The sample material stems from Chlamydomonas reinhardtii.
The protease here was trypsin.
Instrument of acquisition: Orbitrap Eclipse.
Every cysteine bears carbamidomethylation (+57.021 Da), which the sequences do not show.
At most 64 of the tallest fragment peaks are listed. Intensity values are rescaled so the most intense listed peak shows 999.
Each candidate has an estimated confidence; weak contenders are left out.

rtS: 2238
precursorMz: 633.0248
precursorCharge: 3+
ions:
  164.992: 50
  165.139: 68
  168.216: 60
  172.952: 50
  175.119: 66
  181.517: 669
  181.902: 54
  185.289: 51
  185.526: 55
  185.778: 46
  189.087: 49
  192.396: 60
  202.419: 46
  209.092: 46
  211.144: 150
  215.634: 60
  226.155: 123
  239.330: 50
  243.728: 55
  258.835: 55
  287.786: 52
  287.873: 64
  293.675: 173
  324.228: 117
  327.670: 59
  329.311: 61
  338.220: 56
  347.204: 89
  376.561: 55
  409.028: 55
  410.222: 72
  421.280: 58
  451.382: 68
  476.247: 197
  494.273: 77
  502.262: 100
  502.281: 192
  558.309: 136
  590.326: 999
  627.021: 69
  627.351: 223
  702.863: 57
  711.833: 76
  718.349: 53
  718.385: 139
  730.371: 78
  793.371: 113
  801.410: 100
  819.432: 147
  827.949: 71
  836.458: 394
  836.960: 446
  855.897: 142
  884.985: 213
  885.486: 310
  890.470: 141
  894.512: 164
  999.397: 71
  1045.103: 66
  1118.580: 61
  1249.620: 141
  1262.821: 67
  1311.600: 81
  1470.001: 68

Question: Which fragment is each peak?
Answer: 175.119: y1 | 347.204: y3 | 476.247: y4 | 718.385: y6 | 819.432: y7 | 410.222: y7^2+ | 890.470: y8 | 502.281: y9^2+ | 1118.580: y10 | 1249.620: y11 | 836.458: y15^2+ | 884.985: y16^2+ | 590.326: y16^3+ | 226.155: b2 | 894.512: b8 | 827.949: y15-NH3^2+ | 627.021: precursor-H2O^3+ | 627.351: precursor-NH3^3+ | 324.228: internal PLL | 421.280: internal PPLL | 836.960: y15^2+ 13C | 885.486: y16^2+ 13C

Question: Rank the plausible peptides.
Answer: {"KPPLLVMDLATNKEATR": "very strong, 99%"}